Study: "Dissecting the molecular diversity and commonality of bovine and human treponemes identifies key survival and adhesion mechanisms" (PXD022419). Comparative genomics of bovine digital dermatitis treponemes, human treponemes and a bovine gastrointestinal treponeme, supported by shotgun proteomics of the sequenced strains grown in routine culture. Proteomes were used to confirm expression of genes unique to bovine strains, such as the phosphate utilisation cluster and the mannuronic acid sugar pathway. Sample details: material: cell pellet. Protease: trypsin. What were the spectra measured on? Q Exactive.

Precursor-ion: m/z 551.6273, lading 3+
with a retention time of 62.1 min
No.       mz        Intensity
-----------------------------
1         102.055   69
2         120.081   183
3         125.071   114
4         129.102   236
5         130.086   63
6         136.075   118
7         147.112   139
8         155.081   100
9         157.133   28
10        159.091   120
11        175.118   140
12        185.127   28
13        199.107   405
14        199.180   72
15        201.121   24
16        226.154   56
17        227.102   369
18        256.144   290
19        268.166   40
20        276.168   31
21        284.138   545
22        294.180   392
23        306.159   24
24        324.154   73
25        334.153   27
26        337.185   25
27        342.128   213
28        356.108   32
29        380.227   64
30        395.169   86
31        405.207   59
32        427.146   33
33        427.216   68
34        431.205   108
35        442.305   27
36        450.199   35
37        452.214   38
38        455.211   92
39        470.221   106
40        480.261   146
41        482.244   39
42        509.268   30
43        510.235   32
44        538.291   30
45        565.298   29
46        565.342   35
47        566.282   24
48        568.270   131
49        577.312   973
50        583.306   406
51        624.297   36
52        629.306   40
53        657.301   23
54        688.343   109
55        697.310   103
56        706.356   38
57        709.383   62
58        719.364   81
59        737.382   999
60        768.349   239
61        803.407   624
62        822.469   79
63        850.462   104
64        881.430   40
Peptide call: KPEDLPGIPEPWFK, secure
Modifications: none; Formula: C80H117N17O21; Theoretical neutral mass: 1651.8610 Da; Mass error: -0.6 ppm; Matched intensity: 77%; Bond coverage: 10 of 13; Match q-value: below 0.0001; Protein match: DUF5940 domain-containing protein (HMPREF9195_01244, A0AA87TGM3); Precursor neutral mass: 1651.860 Da
Annotation: y1 at 147.112, y2 at 294.180, y3 at 480.261, y4 at 577.312, y5 at 706.356, y6 at 803.407, b2 at 226.154, b4 at 470.221, b5 at 583.306, b7 at 737.382, b8 at 850.462, y1-H2O at 129.102, y1-NH3 at 130.086, y2-H2O at 276.168, y5-H2O at 688.343, b3-H2O at 337.185, b4-H2O at 452.214, b4-NH3²⁺ at 227.102, b5-H2O at 565.298, b5-NH3 at 566.282, b7-H2O at 719.364, a7 at 709.383, a8 at 822.469, PG internal at 155.081, PW-CO internal at 256.144, LPG internal at 268.166, PW internal at 284.138, WF-CO internal at 306.159, PEP internal at 324.154, WF internal at 334.153, PED internal at 342.128, PWF internal at 431.205, PEDL internal at 455.211, PEPW internal at 510.235, PEPWF internal at 657.301, immonium E at 102.055, immonium F at 120.081, immonium W at 159.091
Probable second peptide in the scan: LLEEDAVLAEYTER [z=3] - y1 at 175.118, y3 at 405.207, y4 at 568.270, y5 at 697.310, y6 at 768.349, y7 at 881.430